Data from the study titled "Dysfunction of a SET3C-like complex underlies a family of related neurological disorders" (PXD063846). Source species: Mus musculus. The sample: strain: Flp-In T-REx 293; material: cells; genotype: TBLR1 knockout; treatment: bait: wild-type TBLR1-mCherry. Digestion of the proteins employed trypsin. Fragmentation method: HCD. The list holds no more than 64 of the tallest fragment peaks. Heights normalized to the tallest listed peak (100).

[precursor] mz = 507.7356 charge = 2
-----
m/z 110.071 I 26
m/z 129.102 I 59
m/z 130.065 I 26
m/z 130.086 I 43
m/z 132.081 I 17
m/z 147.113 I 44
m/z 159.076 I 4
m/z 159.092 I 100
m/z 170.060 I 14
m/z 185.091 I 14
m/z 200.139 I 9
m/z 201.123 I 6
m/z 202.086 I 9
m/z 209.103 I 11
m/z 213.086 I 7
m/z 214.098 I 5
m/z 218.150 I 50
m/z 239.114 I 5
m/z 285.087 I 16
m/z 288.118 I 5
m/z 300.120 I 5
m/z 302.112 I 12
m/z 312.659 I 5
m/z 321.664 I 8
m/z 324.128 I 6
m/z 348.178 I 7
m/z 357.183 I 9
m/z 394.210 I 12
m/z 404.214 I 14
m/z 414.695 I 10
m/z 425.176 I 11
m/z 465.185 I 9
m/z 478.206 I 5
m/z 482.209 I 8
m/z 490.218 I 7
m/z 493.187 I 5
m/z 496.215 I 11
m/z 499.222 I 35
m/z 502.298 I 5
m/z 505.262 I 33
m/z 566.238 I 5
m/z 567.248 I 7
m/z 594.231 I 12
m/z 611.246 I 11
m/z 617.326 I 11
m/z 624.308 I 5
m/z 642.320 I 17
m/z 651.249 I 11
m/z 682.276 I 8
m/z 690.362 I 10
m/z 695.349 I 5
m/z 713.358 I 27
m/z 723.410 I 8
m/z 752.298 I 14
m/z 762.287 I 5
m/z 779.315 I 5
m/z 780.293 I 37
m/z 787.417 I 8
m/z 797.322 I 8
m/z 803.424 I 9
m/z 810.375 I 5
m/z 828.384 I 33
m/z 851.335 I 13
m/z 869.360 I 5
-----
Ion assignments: y(1) 147.113, y(2) 218.150, y(4) 404.214, y(5) 505.262, y(6) 642.320, y(6)^2 321.664, y(7) 713.358, y(7)^2 357.183, y(8) 828.384, y(8)^2 414.695, b(2) 302.112, b(7) 797.322, y(1)-H2O 129.102, y(1)-NH3 130.086, y(2)-H2O 200.139, y(2)-NH3 201.123, y(6)-H2O 624.308, y(6)-H2O^2 312.659, y(7)-H2O 695.349, y(7)-H2O^2 348.178, y(8)-H2O 810.375, b(7)-H2O 779.315, prec-NH3^2 499.222, int(TG) 159.076, int(AH) 209.103, int(HT) 239.114, int(TGE) 288.118, int(DAH) 324.128, int(DAHT) 425.176, imm H 110.071, imm W 159.092
Possible sequences:
  WDAHTGEAK (confidence 0.99)
Error: -0.0 ppm
Backbone bonds with an ion: 7 of 8
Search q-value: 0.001
Neutral mass: 1013.457 Da
Residues the ladder does not order: G6-E7